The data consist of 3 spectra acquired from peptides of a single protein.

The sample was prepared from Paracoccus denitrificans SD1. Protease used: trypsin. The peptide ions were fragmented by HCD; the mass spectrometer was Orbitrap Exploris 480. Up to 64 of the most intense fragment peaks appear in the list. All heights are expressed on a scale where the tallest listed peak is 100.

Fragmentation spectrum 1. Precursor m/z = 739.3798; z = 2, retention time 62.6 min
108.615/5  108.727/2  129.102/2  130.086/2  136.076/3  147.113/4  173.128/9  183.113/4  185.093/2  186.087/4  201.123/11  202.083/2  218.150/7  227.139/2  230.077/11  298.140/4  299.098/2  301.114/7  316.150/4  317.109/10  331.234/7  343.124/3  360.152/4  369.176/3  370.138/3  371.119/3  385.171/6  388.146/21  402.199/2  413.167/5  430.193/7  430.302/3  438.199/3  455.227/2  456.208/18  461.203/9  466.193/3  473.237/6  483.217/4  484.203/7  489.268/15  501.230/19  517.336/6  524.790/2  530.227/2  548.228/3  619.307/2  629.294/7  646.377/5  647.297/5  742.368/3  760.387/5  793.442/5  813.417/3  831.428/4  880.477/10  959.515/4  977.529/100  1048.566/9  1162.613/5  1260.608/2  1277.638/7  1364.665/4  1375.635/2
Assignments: 147.113 [y1], 218.150 [y2], 331.234 [y3], 430.302 [y4], 517.336 [y5], 646.377 [y6], 793.442 [y7], 880.477 [y8], 977.529 [y9], 489.268 [y9 2+], 1048.566 [y10], 524.790 [y10 2+], 1162.613 [y11], 1277.638 [y12], 1364.665 [y13], 201.123 [b2], 316.150 [b3], 430.193 [b4], 501.230 [b5], 1260.608 [b12], 129.102 [y1-H2O], 130.086 [y1-NH3], 959.515 [y9-H2O], 183.113 [b2-H2O], 298.140 [b3-H2O], 413.167 [b4-NH3], 483.217 [b5-H2O], 484.203 [b5-NH3], 173.128 [a2], 402.199 [a4], 473.237 [a5], 185.093 [int. PS], 186.087 [int. NA], 202.083 [int. DN-CO], 230.077 [int. DN], 299.098 [int. SDN-H2O], 301.114 [int. DNA], 317.109 [int. SDN], 388.146 [int. SDNA], 461.203 [int. PSFE]
What it could be:
#1 LSDNAPSFESVLAK - 99%

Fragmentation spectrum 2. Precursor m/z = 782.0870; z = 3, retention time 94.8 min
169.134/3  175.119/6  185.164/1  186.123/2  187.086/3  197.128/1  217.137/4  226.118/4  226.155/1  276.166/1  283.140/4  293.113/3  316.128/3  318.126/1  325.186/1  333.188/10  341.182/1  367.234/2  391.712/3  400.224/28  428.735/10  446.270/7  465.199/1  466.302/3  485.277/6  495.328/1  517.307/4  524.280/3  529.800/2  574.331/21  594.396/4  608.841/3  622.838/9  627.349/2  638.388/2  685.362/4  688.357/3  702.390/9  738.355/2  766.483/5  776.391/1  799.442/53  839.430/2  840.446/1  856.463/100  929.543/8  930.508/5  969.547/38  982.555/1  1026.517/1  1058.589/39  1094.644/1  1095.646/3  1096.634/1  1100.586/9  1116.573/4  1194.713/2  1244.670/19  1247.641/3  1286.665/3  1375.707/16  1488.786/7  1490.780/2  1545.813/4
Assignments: 175.119 [y1], 276.166 [y2], 333.188 [y3], 446.270 [y4], 517.307 [y5], 574.331 [y6], 702.390 [y7], 799.442 [y8], 400.224 [y8 2+], 856.463 [y9], 428.735 [y9 2+], 969.547 [y10], 485.277 [y10 2+], 1100.586 [y11], 1286.665 [y12], 226.155 [b2], 495.328 [b5], 594.396 [b6], 766.483 [b8], 929.543 [b9], 1058.589 [b10], 529.800 [b10 2+], 1244.670 [b11], 622.838 [b11 2+], 1375.707 [b12], 688.357 [b12 2+], 1488.786 [b13], 1545.813 [b14], 685.362 [y7-NH3], 391.712 [y8-NH3 2+], 839.430 [y9-NH3], 226.118 [int. PQ], 283.140 [int. GPQ], 293.113 [int. YE], 316.128 [int. EW], 318.126 [int. WM], 367.234 [int. PGLV], 465.199 [int. TAYE], 466.302 [int. PGLVV], 524.280 [int. PQGAIG]
What it could be:
#1 KPGLVVTAYEWMIGPQGAIGTR - 99%

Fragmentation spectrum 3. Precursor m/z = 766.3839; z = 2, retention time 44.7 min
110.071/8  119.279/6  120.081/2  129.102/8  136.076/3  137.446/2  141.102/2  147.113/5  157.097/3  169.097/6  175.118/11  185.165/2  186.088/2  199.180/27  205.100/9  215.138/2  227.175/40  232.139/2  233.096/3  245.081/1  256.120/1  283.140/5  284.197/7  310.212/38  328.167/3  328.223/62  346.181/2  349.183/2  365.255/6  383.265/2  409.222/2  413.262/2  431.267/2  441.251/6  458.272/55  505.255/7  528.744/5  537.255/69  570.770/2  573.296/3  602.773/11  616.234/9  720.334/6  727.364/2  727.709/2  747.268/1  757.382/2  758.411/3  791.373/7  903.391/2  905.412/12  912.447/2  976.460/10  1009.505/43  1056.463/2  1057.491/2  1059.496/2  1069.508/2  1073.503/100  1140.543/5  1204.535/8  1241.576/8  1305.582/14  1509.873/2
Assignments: 175.118 [y1], 458.272 [y4], 573.296 [y5], 720.334 [y6], 791.373 [y7], 905.412 [y8], 1073.503 [y10], 537.255 [y10 2+], 1204.535 [y11], 602.773 [y11 2+], 1305.582 [y12], 227.175 [b2], 328.223 [b3], 912.447 [y9-CH4SO], 1009.505 [y10-CH4SO], 505.255 [y10-CH4SO 2+], 528.744 [y10-NH3 2+], 1140.543 [y11-CH4SO], 310.212 [b3-H2O], 441.251 [b4-H2O], 199.180 [a2], 757.382 [precursor-H2O 2+], 141.102 [int. PA-CO], 169.097 [int. PA], 186.088 [int. AN], 205.100 [int. TM-CO], 215.138 [int. LT], 233.096 [int. TM], 283.140 [int. PAN], 328.167 [int. LTM-H2O], 346.181 [int. LTM], 616.234 [int. PANAM(+15.99)D]
What it could be:
#1 ILTMPANAM(+15.99)DPSVR - 99%

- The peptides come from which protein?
  Periplasmic binding protein (Pden_1362, A1B1R9).

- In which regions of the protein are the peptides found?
  LSDNAPSFESVLAK (88-101), KPGLVVTAYEWMIGPQGAIGTR (102-123), ILTMPANAMDPSVR (304-317).

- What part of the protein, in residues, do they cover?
  50/335 residues (15%).